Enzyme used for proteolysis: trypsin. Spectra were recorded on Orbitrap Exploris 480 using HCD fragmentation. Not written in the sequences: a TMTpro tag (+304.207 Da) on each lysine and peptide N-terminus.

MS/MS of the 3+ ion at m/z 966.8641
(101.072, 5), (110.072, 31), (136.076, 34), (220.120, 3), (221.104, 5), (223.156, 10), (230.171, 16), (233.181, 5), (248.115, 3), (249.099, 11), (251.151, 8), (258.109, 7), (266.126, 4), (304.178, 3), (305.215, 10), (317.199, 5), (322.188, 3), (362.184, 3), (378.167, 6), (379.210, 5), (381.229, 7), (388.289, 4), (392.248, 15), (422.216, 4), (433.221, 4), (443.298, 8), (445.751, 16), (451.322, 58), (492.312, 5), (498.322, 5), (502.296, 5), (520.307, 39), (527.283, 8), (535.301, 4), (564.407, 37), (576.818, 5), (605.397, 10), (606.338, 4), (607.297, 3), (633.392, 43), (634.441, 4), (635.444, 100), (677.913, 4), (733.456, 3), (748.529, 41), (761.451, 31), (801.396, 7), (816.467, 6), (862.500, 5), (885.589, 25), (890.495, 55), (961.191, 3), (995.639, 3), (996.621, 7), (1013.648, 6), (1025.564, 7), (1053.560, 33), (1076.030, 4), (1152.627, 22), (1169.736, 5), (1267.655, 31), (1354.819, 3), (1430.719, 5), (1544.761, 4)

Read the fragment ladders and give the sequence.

The neutral mass of the precursor (m/z 966.8641, 3+) is 2897.570 Da.

y ladder, read from the C-terminal end, beginning with water plus a proton (19.018):
y1 451.322: +432.304 = K(+304.21)
y2 564.407: +113.085 = L/I
y3 635.444: +71.037 = A
y4 748.529: +113.085 = L/I
y5 885.589: +137.060 = H
y6 1013.648: +128.059 = Q
y 1169.736: +156.088 = a gap that may be R, or G + V (this step gives no order)
y 1354.819: +185.083 = a gap that may be A + N, or G + Q (this step gives no order)
Remainder from the last y ion to MH+: 1543.76 = a gap that this step does not resolve

Start at 1.007 (a proton) and follow the b series from the N-terminus:
b1 392.248: +391.241 = S with the terminal +304.21
b2 520.307: +128.059 = Q
b3 633.392: +113.085 = L/I
b4 761.451: +128.059 = Q
b5 890.495: +129.044 = E
b6 1053.560: +163.065 = Y
b7 1152.627: +99.067 = V
b8 1267.655: +115.028 = D
b9 1430.719: +163.064 = Y
b10 1544.761: +114.042 = N

Putting the steps together: SQLQEYVDYN[gap 185.083][gap 156.088]QHLALK. This is not a full sequence. L = Leu or Ile.

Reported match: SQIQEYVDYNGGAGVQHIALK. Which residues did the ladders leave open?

185.083 Da is GGA, whose residues add up to 185.080.
156.088 Da is GV, whose residues add up to 156.090.
Calculated mass 2897.553 Da; observed 2897.570 Da.

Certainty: secure, 99%
Fragment assignments: 101.072 [imm Q], 110.072 [imm H], 136.076 [imm Y], 223.156 [int. HI-CO], 251.151 [int. HI], 258.109 [int. QE], 266.126 [int. QH], 305.215 [whole tag], 322.188 [int. HIA], 378.167 [int. YVD], 379.210 [int. QHI], 392.248 [b1], 422.216 [int. GVQH], 443.298 [y5^2], 451.322 [y1], 492.312 [a2], 502.296 [b2-H2O], 520.307 [b2], 564.407 [y2], 605.397 [a3], 633.392 [b3], 635.444 [y3], 677.913 [y11^2], 733.456 [a4], 748.529 [y4], 761.451 [b4], 816.467 [y13^2], 862.500 [a5], 885.589 [y5], 890.495 [b5], 961.191 [prec-NH3^3], 996.621 [y6-NH3], 1013.648 [y6], 1025.564 [a6], 1053.560 [b6], 1076.030 [b17^2], 1152.627 [b7], 1169.736 [y8], 1267.655 [b8], 1354.819 [y11], 1430.719 [b9], 1544.761 [b10]